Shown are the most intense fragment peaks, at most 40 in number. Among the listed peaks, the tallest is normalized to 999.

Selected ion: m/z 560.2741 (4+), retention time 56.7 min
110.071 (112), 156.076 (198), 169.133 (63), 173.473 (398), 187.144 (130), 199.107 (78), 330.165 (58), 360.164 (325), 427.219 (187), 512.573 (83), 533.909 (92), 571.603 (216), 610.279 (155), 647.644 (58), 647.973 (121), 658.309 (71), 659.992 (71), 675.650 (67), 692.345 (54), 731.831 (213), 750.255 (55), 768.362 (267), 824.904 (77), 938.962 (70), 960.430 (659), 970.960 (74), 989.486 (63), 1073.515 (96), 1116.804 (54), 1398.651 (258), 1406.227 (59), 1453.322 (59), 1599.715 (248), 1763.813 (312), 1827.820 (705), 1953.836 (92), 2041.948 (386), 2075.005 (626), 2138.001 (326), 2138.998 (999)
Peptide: VPTIDIHM(ox)NQIGFEREWH [0.99]
Modified residues: oxidation on M8 | Elemental formula: C100H148N28O29S | Matched intensity: 74% | Protein: Procollagen-lysine,2-oxoglutarate 5-dioxygenase 1 (PLOD1, Q02809) | Location: 596-613
Annotated peaks: 110.071 [immonium H]; 156.076 [y1]; 169.133 [a2]; 199.107 [internal PT]; 330.165 [internal TID]; 427.219 [internal PTID]; 533.909 [y12+++]; 571.603 [y13+++]; 610.279 [y4-NH3]; 647.644 [y15+++]; 647.973 [y15+++ 13C]; 658.309 [y10++]; 731.831 [y11++]; 938.962 [y15-CH4SO++]; 960.430 [y7]; 970.960 [y15++]; 1073.515 [y8]; 1398.651 [y11-CH4SO]; 1599.715 [y12]; 1763.813 [y14-CH4SO]; 1827.820 [y14]; 2041.948 [y16]; 2075.005 [y17-CH4SO]; 2138.998 [y17]

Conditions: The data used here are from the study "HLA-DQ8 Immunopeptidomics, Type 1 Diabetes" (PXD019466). Sample species: Homo sapiens. Peptides presented by HLA-DQ8 were immunopurified from one EBV-transformed B lymphoblastoid cell line to identify linear, spliced and modified peptides. The design is a single sample split into HPLC fractions, with no comparison between conditions. Sample details: material: B lymphoblastoid cells (EBV-transformed), HLA-DQ8 immunopurified peptides; extract: anti-HLA-DQ immunoaffinity, acid elution. Measurement was carried out with no protease digestion. Spectra from Orbitrap Fusion.